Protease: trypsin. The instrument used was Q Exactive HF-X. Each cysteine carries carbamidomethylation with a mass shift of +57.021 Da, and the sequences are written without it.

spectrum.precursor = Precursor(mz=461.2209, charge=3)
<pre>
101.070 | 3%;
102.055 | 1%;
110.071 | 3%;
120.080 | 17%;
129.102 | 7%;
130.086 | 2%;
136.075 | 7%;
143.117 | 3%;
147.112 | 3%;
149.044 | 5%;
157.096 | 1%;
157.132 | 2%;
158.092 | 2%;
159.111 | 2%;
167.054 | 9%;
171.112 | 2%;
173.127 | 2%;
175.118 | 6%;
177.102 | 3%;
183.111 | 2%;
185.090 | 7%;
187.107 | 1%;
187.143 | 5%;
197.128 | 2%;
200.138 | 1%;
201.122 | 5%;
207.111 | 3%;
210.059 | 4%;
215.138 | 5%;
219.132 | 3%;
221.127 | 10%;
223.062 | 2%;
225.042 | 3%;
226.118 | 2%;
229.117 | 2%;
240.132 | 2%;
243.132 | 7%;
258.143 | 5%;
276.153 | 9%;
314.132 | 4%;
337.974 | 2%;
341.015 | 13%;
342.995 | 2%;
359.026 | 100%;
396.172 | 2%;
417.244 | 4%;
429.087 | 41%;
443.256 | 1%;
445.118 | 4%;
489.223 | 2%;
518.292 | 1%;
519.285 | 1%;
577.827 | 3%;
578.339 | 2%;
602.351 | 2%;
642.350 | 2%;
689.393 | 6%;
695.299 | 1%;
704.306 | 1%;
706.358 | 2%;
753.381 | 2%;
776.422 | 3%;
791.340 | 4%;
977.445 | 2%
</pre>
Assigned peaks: 110.071 is imm H, 120.080 is imm F, 136.075 is imm Y, 158.092 is y(1)-NH3, 175.118 is y(1), 221.127 is a(2), 396.172 is y(6)++, 489.223 is y(8)++, 704.306 is y(5), 791.340 is y(6), 977.445 is y(8)
First choice: TFGVSVSHDNYR
Estimated confidence: 0.90
PTMs: none
Calculated mass: 1380.6422 Da
Mass error: -1.0 ppm
Explained intensity: 15%
Observed mass: 1380.641 Da
Residues whose order the peaks leave open: T1-V4, S5-V6, H8-Y11